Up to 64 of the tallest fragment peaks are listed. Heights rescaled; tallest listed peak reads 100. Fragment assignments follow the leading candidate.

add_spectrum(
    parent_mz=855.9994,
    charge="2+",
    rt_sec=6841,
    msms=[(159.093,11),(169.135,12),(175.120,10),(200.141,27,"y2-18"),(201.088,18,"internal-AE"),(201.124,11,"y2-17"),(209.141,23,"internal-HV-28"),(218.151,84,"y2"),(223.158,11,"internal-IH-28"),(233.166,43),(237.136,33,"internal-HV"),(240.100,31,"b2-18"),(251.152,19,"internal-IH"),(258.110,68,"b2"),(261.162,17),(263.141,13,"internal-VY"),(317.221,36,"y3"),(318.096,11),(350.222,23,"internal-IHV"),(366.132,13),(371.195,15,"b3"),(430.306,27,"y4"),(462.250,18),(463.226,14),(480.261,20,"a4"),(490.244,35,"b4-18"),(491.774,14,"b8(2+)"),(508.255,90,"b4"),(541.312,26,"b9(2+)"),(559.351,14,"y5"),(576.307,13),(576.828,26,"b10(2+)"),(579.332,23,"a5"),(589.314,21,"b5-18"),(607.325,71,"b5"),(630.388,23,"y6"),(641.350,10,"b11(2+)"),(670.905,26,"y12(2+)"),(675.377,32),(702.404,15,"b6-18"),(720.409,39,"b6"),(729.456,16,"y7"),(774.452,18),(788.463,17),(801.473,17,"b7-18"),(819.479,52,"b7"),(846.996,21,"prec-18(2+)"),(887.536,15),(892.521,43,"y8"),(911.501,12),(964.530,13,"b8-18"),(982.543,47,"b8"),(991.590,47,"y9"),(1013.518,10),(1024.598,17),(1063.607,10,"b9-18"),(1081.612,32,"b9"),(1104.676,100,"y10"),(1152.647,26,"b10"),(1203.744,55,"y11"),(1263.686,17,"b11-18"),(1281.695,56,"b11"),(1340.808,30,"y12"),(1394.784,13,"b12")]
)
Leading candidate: EQIHVLVYVAELVAK
Confidence: firm, 99%
Other possibilities: none in contention
Mods: none
Monoisotopic mass: 1709.9716 Da
Error: +7.4 ppm
Matched intensity: 84%
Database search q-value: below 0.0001
Protein: Perilipin (692833, Q2F665)
Residues: 211-225
Species: Bombyx mori
Neutral mass: 1709.984 Da

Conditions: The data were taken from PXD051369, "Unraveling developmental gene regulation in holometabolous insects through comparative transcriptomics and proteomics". organism=Bombyx mori. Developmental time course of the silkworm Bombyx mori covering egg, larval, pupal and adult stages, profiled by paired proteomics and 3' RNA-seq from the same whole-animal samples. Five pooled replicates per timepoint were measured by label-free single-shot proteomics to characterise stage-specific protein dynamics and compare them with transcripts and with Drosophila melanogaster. Experimental condition: material: whole animal; time: egg, freshly laid (white); stage: egg. Digestion enzyme: trypsin. Precursors were fragmented using HCD; instrument: Orbitrap Exploris 480.